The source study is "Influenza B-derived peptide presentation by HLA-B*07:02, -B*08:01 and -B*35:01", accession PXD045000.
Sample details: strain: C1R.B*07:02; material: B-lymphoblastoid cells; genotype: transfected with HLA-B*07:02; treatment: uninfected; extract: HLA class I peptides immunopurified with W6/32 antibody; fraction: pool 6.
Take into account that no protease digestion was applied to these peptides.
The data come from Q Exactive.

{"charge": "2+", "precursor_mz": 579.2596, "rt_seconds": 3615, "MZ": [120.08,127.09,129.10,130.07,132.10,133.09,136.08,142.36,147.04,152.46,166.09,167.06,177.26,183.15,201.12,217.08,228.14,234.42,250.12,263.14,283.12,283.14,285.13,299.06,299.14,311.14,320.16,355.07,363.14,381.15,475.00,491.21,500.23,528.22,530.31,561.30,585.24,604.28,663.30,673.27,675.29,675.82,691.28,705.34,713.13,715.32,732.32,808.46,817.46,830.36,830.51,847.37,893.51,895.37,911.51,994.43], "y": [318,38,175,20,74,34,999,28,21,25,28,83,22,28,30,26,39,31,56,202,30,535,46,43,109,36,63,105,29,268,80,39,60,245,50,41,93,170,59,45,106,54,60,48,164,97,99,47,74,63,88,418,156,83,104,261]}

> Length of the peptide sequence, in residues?
A total of 9 residues.

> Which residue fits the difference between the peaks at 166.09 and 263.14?
Subtraction gives 97.05, which matches the residue mass of proline (P) (97.05).

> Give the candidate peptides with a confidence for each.
YFDQHFGPF (0.90)

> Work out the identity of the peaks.
166.09 -> y1, 263.14 -> y2, 320.16 -> y3, 604.28 -> y5, 847.37 -> y7, 994.43 -> y8, 311.14 -> b2, 691.28 -> b5, 895.37 -> b7, 715.32 -> y6-NH3, 830.36 -> y7-NH3, 673.27 -> b5-H2O, 283.14 -> a2, 285.13 -> int. HF, 381.15 -> int. DQH, 528.22 -> int. FDQH, 120.08 -> immonium F, 136.08 -> immonium Y

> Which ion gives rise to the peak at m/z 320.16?
The ion y3 gives the peak at m/z 320.16; it corresponds to the last 3 residues (GPF), charge 1+.

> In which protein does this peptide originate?
NPC intracellular cholesterol transporter 1 (NPC1, O15118), residues 394 to 402.

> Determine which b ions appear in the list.
b2, b5 and b7.